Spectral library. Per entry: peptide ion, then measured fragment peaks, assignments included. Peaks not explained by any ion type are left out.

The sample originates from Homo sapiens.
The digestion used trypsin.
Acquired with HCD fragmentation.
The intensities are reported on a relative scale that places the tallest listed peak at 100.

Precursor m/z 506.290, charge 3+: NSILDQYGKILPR
601.849 : 100 y10++
545.307 : 56 y9++
136.076 : 50 immonium Y
199.181 : 39 internal IL-CO
658.390 : 37 y11++
174.088 : 30 a2
175.119 : 29 y1
202.082 : 26 b2
272.172 : 26 y2
683.458 : 25 y6
173.129 : 22 internal SI-CO
846.520 : 22 y7
227.176 : 20 internal IL
498.340 : 17 y4
385.256 : 17 y3
479.280 : 14 y8-NH3++
297.156 : 14 b3-H2O
315.167 : 13 b3
101.072 : 12 immonium Q
201.124 : 11 internal SI
244.093 : 9 internal DQ
357.177 : 9 internal LDQ
183.113 : 8 internal SI-H2O
186.124 : 8 internal GK
487.792 : 8 y8++
211.144 : 8 internal LP
184.072 : 8 b2-H2O
Conf.: 0.99

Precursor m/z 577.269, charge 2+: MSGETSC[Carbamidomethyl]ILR
935.461 : 100 y8
1022.493 : 96 y9
749.397 : 89 y6
104.053 : 70 immonium M
191.085 : 56 a2
648.350 : 45 y5
175.119 : 39 y1
219.080 : 35 b2
561.321 : 17 y4
878.441 : 17 y7
258.089 : 16 b3-H2O
288.203 : 15 y2
1004.478 : 12 y9-H2O
187.071 : 12 internal GE
102.055 : 11 immonium E
274.102 : 11 internal SGE
276.102 : 11 b3
133.043 : 11 immonium C(cam)
145.061 : 9 internal SG
201.069 : 7 b2-H2O
112.087 : 7 immonium R-NH3
401.287 : 7 y3
159.076 : 6 internal GE-CO
158.093 : 6 y1-NH3
917.453 : 6 y8-H2O
502.746 : 6 y9-H2O++
405.146 : 6 b4
Conf.: 0.99

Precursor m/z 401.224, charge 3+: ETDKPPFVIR
387.271 : 100 y3
120.081 : 77 immonium F
175.119 : 71 y1
553.261 : 68 b5-H2O
288.203 : 60 y2
534.340 : 50 y4
631.391 : 37 y5
728.443 : 35 y6
364.726 : 34 y6++
185.165 : 29 internal VI-CO
456.208 : 23 b4-H2O
650.313 : 18 b6-H2O
271.176 : 16 y2-NH3
316.200 : 15 y5++
797.381 : 14 b7-H2O
244.129 : 13 internal DK
213.160 : 10 internal VI
102.055 : 8 a1
158.092 : 6 y1-NH3
213.086 : 5 b2-H2O
195.113 : 5 internal PP
Conf.: 0.99

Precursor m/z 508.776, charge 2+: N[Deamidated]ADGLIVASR
545.340 : 100 y5
432.257 : 61 y4
830.471 : 53 y8
715.448 : 42 y7
302.099 : 16 b3
658.423 : 16 y6
444.209 : 14 a5
187.072 : 14 b2
333.189 : 8 y3
472.205 : 7 b5
286.139 : 6 internal DGL
262.151 : 5 y2
Conf.: 0.99

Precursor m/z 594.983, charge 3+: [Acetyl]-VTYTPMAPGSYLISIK
489.288 : 100 y9++
977.567 : 56 y9
507.245 : 54 b4
880.515 : 43 y8
199.180 : 32 internal LI-CO
225.123 : 27 b2-H2O
604.297 : 23 b5
388.187 : 23 b3-H2O
227.175 : 21 internal LI
489.236 : 21 b4-H2O
300.138 : 21 internal PMA
586.286 : 19 b5-H2O
823.493 : 19 y7
155.081 : 17 internal PG
136.076 : 16 immonium Y
347.229 : 15 y3
229.101 : 15 internal PM
460.313 : 14 y4
243.134 : 14 b2
518.262 : 13 internal PGSYL
147.113 : 12 y1
173.128 : 11 internal IS-CO
631.344 : 11 internal PGSYLI
406.199 : 10 b3
201.123 : 10 internal IS
480.284 : 10 y9-H2O++
573.396 : 9 y5
215.139 : 9 a2
242.113 : 8 internal PGS
735.332 : 8 b6
1048.610 : 8 y10
129.102 : 7 y1-H2O
405.176 : 7 internal PGSY
265.118 : 7 internal TY
736.458 : 7 y6
260.196 : 6 y2
201.105 : 6 internal PM-CO
479.250 : 6 a4
524.805 : 6 y10++
362.171 : 5 internal YTP
Conf.: 0.99